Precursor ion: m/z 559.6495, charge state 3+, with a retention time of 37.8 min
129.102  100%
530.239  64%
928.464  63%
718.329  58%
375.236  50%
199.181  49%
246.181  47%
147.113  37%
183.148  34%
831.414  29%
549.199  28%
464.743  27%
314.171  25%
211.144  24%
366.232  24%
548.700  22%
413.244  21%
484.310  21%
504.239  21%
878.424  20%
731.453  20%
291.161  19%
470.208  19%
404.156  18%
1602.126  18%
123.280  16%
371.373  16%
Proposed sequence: HKIEKLPLVDDQNK
Certainty: very likely
Mods: none | Monoisotopic mass: 1675.9257 Da | Mass error: +0.6 ppm | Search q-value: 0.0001 | Taxon: Bacillus atrophaeus | Measured neutral mass: 1675.927 Da
Peaks accounted for: y1-H2O = 129.102, y1 = 147.113, b6-H2O^2+ = 366.232, b6^2+ = 375.236, y8^2+ = 464.743, internal IEKL = 484.310, y4 = 504.239, y6 = 718.329, b6-H2O = 731.453, y7 = 831.414, y8 = 928.464

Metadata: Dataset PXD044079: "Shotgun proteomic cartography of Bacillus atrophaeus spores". Sample from Bacillus atrophaeus ATCC 9372. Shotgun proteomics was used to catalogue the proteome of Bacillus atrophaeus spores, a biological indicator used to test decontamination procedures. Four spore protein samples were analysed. Digestion was done with trypsin. The mass spectrometer was Q Exactive HF.